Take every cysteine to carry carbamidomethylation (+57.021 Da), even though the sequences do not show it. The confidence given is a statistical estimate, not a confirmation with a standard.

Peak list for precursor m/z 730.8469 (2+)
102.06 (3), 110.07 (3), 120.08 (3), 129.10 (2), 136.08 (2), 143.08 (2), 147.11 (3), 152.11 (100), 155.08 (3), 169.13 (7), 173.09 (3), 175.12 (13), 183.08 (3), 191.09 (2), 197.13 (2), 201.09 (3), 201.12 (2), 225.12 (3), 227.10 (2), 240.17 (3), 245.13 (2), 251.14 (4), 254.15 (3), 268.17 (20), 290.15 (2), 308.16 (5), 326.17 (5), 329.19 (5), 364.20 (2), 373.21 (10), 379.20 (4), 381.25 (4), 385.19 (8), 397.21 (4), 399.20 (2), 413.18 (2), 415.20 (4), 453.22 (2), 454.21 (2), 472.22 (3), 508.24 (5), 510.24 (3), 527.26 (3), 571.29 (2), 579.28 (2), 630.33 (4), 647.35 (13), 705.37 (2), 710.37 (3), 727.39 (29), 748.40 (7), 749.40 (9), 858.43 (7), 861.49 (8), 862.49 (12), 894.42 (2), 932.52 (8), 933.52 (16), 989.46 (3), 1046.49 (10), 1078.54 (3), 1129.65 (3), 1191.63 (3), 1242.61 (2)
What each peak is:
175.12 y1 +R
329.19 y3 +PG
630.33 y6 +PGF
727.39 y7 +P
364.20 y7 2+
858.43 y8 +M
989.46 y9 +M
1046.49 y10 +G
1242.61 y11 +K(cr)
415.20 b3 +SMK(cr)
472.22 b4 +G
710.37 y7-NH3
454.21 b4-H2O
191.09 a2
385.19 internal MK(cr)G
399.20 internal PPGF
120.08 imm F
Proposed peptide: SMK(cr)GMMPPGFPGR 99%
Modifications: crotonylation on K3
Theoretical neutral mass: 1459.6774 Da
Precursor error: +1.2 ppm
Intensity explained: 25%
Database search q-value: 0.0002

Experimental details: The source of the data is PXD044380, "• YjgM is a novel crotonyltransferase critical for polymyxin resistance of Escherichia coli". The sample analysed here came from Escherichia coli. The study asks whether lysine crotonylation occurs in Escherichia coli and how the crotonyltransferase YjgM affects polymyxin resistance through crotonylation of PmrA. Crotonylated peptides were enriched from whole-cell protein digests and analysed by LC-MS/MS. Only one wild-type run is deposited here. The peptides result from digestion with trypsin. Setup: Q Exactive, HCD.